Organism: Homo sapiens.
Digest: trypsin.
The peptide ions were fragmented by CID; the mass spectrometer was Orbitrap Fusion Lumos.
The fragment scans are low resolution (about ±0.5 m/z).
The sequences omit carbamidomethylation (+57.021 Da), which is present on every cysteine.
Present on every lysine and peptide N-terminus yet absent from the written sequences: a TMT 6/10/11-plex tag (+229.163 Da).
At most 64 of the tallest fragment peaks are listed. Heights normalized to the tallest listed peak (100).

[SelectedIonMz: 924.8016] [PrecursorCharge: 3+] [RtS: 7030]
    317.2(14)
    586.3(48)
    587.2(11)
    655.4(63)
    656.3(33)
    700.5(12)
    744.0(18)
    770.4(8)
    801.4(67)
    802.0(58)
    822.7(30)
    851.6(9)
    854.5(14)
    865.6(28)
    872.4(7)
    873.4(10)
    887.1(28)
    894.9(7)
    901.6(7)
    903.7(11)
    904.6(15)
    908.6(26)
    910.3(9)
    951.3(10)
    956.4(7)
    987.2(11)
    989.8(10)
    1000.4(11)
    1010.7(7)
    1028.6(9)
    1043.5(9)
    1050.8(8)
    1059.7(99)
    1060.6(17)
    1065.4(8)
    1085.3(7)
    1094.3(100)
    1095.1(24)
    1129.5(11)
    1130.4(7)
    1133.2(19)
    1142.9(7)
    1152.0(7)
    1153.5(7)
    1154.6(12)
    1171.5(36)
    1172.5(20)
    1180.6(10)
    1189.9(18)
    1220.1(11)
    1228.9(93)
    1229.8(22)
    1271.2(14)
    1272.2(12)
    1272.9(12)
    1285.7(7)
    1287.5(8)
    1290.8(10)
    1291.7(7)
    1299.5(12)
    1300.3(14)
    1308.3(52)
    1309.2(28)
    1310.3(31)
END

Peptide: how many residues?
Number of residues: 20.

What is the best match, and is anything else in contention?
SPGDLTAEEKDQICDFLYGR (secure)

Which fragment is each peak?
y5 = 655.4; y6 +D = 770.4; y8 +IC = 1043.5; y9 +Q = 1171.5; y11++ +KD = 822.7; y12++ +E = 887.1; y13++ +E = 951.3; y14++ +A = 987.2; y16++ +LT = 1094.3; y17++ +D = 1152.0; y19++ +PG = 1228.9; b1 +S = 317.2; b4 +PGD = 586.3; b8 = 1000.4; b9 +E = 1129.5; b10++ +K = 744.0; b11++ +D = 801.4; b12++ +Q = 865.6; b15++ +ICD = 1059.7; b16++ +F = 1133.2; b17++ +L = 1189.9; b18++ +Y = 1271.2; y9-H2O = 1153.5; y9-NH3 = 1154.6; y16-H2O++ = 1085.3; b19-H2O++ = 1290.8; b4 iso1 = 587.2; y5 iso1 = 656.3; b9 iso1 = 1130.4; y9 iso1 = 1172.5

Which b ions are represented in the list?
b1, b4, b8, b9, b10, b11, b12, b15, b16, b17 and b18.

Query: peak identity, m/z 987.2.
The ion at m/z 987.2 is y14++, corresponding to the last 14 residues (AEEKDQICDFLYGR), charge 2+.

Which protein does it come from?
ATP-dependent DNA helicase Q4 (RECQL4, O94761), residues 1039 to 1058.